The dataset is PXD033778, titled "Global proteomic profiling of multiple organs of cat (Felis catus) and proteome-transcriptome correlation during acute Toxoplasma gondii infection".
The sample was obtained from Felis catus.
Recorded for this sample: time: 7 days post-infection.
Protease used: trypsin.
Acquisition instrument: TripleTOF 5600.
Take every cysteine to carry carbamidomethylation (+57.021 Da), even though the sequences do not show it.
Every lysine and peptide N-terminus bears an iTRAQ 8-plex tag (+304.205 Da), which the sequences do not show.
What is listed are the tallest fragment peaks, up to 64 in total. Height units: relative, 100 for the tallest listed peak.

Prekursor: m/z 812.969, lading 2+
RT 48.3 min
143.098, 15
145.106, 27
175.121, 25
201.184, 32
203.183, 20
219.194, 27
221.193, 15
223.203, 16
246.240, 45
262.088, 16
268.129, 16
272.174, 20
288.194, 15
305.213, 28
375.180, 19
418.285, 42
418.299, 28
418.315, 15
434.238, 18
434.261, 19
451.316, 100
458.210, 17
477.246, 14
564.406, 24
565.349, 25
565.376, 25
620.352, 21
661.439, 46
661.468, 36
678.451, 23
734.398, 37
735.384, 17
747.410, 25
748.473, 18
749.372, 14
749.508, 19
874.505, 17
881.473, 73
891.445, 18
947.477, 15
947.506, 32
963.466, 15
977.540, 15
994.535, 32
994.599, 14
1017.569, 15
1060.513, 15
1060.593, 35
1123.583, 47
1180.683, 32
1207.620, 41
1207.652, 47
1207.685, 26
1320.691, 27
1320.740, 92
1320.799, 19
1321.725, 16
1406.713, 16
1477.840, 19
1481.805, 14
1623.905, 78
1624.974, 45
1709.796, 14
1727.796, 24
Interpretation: LFLAEFQSIPR
ID confidence: 90%
Mods: only the fixed ones
Formula: C70[13C]7H121N18[15N]O19
Share of listed intensity explained: 16%
Bond coverage: 6 of 10
Organism: Felis catus
Stretches of unproven order: A4-E5, F6-I9
Peaks accounted for: [(175.121, "y1"), (272.174, "y2"), (747.410, "y6"), (947.506, "y8"), (1060.593, "y9"), (1207.652, "y10"), (418.299, "b1"), (565.376, "b2"), (678.451, "b3"), (305.213, "whole tag")]